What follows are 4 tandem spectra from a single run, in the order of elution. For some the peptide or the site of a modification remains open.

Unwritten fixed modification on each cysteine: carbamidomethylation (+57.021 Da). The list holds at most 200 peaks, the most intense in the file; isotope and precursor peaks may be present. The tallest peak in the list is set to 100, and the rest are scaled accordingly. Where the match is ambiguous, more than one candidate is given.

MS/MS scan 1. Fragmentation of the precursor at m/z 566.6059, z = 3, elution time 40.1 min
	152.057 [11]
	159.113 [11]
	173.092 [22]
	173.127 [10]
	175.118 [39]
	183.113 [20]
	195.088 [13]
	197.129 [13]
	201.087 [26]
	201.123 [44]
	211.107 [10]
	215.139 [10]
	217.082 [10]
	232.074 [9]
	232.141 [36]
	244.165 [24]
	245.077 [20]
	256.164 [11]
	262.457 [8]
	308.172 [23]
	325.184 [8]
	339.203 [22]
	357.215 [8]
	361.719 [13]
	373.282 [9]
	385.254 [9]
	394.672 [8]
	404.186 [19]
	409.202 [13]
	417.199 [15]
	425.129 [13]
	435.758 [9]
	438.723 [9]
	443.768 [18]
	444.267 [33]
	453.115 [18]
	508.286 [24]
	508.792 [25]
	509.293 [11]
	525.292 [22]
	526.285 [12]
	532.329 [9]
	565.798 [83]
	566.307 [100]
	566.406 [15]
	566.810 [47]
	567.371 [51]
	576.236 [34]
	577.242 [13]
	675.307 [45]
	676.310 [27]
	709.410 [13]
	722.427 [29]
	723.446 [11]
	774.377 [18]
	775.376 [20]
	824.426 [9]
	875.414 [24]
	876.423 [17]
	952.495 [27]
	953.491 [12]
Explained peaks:
y1 +R	175.12
y5	525.29
y7 +AL	709.41
y10 +GAD	952.50
y11^2 +V	526.29
b2 +AE	201.09
a2	173.09
y10 M+1	953.49
Interpretation: AEACQSVGADALAAHAR
Estimated probability: 90%
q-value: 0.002

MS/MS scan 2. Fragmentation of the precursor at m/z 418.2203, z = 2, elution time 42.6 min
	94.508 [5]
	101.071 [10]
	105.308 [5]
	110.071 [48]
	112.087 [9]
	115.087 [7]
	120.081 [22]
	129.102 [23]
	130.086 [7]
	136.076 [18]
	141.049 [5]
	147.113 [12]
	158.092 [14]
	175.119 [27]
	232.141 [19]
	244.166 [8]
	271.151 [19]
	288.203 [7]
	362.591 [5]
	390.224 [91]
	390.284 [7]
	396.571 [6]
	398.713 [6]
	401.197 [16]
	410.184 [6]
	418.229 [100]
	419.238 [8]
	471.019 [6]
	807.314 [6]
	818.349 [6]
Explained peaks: none made
Interpretation: unidentified

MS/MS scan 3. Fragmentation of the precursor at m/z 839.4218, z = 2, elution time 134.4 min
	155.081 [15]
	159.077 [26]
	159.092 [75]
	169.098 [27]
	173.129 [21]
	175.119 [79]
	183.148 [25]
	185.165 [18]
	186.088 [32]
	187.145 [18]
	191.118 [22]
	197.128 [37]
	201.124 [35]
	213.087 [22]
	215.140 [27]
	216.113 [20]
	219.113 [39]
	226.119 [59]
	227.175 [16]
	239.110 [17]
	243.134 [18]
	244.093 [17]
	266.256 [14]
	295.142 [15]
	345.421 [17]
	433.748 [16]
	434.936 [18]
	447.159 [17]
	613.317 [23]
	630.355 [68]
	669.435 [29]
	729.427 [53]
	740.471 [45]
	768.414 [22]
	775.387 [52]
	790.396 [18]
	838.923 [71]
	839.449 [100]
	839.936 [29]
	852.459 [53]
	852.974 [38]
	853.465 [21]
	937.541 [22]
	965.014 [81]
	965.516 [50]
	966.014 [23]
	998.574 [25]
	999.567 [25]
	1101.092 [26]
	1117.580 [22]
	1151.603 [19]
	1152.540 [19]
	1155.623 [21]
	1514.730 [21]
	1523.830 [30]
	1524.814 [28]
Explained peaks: none made
Interpretation: unidentified

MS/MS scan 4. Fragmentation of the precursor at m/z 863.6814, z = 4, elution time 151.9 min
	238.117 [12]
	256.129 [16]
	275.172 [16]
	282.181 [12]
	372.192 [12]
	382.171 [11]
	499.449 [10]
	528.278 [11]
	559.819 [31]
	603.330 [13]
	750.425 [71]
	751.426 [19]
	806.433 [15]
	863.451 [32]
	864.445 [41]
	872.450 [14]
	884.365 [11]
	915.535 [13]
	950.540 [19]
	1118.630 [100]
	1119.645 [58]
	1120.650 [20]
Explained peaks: none made
Interpretation: none found

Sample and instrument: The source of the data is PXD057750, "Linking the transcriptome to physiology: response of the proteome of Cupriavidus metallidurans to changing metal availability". The sample was sourced from Cupriavidus metallidurans CH34. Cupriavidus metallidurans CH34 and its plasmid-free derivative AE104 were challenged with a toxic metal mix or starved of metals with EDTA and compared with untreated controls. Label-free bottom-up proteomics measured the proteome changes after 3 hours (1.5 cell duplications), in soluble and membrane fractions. The sample: medium: Tris-buffered mineral salt medium with sodium gluconate. enzyme=trypsin. Spectra were recorded on Orbitrap Exploris 480 using HCD fragmentation.